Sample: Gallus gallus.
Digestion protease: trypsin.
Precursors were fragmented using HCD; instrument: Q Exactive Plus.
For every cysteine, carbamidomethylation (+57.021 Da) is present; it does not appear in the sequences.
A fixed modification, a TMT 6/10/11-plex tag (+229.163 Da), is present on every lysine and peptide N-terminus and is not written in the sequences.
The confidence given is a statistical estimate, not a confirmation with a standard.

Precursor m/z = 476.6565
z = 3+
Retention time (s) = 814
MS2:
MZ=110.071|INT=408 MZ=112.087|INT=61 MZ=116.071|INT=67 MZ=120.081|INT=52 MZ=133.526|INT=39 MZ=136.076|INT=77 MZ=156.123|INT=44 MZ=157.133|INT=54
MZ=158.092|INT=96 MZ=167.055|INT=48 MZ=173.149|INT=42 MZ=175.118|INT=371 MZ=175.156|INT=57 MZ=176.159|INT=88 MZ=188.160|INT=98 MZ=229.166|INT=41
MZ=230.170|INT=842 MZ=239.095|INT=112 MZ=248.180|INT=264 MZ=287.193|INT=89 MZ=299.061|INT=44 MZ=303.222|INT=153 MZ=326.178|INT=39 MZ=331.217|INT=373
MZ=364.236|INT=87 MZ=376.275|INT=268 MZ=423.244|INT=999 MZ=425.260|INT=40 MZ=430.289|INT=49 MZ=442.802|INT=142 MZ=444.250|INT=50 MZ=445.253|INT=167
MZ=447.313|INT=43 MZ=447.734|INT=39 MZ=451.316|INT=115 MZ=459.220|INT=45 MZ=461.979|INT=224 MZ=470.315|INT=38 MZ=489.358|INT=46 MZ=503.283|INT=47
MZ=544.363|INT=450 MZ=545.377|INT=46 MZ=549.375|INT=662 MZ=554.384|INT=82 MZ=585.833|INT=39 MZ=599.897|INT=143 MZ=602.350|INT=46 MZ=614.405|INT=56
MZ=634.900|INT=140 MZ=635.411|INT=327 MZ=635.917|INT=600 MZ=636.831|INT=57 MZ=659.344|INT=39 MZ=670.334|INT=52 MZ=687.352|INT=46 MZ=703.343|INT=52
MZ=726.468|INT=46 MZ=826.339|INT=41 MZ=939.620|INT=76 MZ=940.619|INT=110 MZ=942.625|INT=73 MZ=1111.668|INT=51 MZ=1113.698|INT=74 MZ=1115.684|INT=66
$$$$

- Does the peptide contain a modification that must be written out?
  Nope.

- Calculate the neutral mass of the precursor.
  The calculation (m/z − 1.00728) × 3 returns 1426.948 Da.

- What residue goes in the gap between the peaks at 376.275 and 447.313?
  The residue mass of alanine (A) is 71.037, which matches the gap of 71.038.

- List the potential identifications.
  TPVKPAK (0.95)

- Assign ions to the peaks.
  230.170: cleaved tag | 549.375: y6(2+) | 544.363: y3 | 331.217: b1 | 376.275: y1 | 303.222: a1 | 442.802: b4(2+) | 451.316: y4(2+) | 554.384: internal PVK | 430.289: y2-NH3 | 447.313: y2

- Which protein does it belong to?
  Unconventional myosin-Va (MYO5A, Q02440), residues 616 to 622.

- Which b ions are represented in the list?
  b1 and b4.

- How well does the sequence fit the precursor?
  The expected m/z is 476.6566, making the error -0.2 ppm.

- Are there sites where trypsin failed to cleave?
  No.